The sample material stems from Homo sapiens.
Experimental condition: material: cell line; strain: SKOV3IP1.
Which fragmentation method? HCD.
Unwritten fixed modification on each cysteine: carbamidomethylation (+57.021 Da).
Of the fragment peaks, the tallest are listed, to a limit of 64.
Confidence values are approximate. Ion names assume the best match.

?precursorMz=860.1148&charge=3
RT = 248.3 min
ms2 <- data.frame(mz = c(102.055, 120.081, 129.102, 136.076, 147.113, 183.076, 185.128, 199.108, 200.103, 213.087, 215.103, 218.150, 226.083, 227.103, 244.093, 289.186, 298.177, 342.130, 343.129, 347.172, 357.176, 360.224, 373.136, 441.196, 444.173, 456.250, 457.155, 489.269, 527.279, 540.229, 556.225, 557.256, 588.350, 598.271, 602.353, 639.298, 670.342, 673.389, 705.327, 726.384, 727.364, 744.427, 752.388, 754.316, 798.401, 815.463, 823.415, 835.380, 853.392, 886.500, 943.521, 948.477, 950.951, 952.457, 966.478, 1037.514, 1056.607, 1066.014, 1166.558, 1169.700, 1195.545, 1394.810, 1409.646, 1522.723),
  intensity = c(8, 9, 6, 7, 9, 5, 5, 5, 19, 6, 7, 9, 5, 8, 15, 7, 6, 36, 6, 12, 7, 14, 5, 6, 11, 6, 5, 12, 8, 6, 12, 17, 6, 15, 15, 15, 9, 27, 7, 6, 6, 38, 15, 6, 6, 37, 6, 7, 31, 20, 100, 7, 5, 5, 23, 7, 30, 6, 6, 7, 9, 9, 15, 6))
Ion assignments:
147.113 y(1) +K
218.150 y(2) +A
289.186 y(3) +A
360.224 y(4) +A
489.269 y(5) +E
602.353 y(6) +I
673.389 y(7) +A
744.427 y(8) +A
815.463 y(9) +A
886.500 y(10) +A
943.521 y(11) +G
1056.607 y(12) +L
1169.700 y(13) +L
215.103 b(2) +VD
441.196 b(4) +PE
556.225 b(5) +D
853.392 b(8) +PTV
966.478 b(9) +I
1037.514 b(10) +A
1166.558 b(11) +E
1409.646 b(13) +NE
1522.723 b(14) +L
129.102 y(1)-18
835.380 b(8)-18
948.477 b(9)-18
185.128 internal-IA
199.108 internal-PT
200.103 internal-GAA
213.087 internal-DP
226.083 internal-EN-18
227.103 internal-PE
244.093 internal-EN
298.177 internal-PTV
342.130 internal-DPE
357.176 internal-NEL
373.136 internal-ENE
444.173 internal-AENE
457.155 internal-DPED
540.229 internal-PEDPT
639.298 internal-PEDPTV
102.055 Imm-E
Best match: VDPEDPTVIAENELLGAAAAIEAAAK - near certain, 99%
Formula: C112H184N28O41
Calculated monoisotopic mass: 2577.3174 Da
Matched intensity: 77%
Bond coverage: 20 of 25
From protein: Talin-1 (TLN1, Q9Y490)
Protein positions: 2296-2321
Species: Homo sapiens